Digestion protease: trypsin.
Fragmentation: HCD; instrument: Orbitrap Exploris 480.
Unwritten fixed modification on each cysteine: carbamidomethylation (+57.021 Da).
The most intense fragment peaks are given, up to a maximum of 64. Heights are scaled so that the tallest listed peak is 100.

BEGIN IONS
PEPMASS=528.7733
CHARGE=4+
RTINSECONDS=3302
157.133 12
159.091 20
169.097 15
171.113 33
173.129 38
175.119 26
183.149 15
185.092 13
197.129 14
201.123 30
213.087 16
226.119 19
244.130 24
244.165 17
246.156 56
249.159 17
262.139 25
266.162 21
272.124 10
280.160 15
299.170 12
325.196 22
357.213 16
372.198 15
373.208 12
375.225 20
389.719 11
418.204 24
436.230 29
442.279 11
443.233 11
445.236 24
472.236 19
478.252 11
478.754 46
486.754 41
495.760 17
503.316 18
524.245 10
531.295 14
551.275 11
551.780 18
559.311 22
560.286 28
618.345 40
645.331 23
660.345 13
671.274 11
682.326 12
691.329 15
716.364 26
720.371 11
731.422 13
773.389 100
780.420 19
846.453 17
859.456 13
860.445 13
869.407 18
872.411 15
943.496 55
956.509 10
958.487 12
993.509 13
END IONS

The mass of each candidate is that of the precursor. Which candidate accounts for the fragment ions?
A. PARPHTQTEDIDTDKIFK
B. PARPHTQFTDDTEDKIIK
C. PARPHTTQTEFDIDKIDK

(C)

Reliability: 0.99
Annotation:
mz,ion
169.097,b(2)
244.130,y(2)-H2O
262.139,y(2)
280.160,b(5)++
325.196,b(3)
357.213,y(3)-H2O
372.198,b(7)-H2O++
375.225,y(3)
436.230,b(8)-H2O++
445.236,b(8)++
486.754,b(9)-H2O++
495.760,b(9)++
503.316,y(4)
551.275,b(10)-H2O++
559.311,b(5)
560.286,b(10)++
618.345,y(5)
660.345,b(6)
682.326,b(12)-H2O++
691.329,b(12)++
731.422,y(6)
846.453,y(7)
993.509,y(8)